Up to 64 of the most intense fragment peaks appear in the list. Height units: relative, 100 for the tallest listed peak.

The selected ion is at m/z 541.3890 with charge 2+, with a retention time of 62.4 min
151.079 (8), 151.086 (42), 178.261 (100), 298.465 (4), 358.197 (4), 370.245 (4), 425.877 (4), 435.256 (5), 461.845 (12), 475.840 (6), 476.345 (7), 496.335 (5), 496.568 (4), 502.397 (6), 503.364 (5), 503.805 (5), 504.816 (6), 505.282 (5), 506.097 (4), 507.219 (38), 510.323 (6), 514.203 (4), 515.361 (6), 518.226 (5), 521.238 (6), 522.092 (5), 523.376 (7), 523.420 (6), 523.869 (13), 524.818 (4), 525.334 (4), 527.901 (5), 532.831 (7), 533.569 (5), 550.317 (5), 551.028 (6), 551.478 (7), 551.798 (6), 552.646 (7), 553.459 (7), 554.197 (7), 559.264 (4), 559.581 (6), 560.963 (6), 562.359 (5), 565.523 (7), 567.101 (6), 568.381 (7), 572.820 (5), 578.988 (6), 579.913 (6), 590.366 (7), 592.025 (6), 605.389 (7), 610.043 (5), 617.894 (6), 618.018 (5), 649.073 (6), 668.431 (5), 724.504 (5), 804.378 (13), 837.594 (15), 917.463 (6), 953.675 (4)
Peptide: KLQKLLILL
Probability correct: 0.90
Alternatives: none in contention
Modifications: none
Monoisotopic mass: 1080.7635 Da
Mass error: -0.0 ppm
Intensity explained: 7%
Cleavages seen: 5 of 8
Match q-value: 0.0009
Species: Homo sapiens
Residues whose order the peaks leave open: L2-Q3, K4-L6
Fragment matches: y8+ (953.675), b3+ (370.245), b6+ (724.504), b7+ (837.594), b8++ (475.840), b8++ isotope (476.345)

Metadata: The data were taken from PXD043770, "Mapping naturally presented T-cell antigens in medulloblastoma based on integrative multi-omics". The sample derives from Homo sapiens. Recorded for this sample: material: brain tumor tissue; clinical group: medulloblastoma; extract: HLA class I immunoprecipitation (W6/32). The peptides under study were measured in the absence of a protease digestion step. Spectra from Orbitrap Fusion Lumos, fragmentation method CID.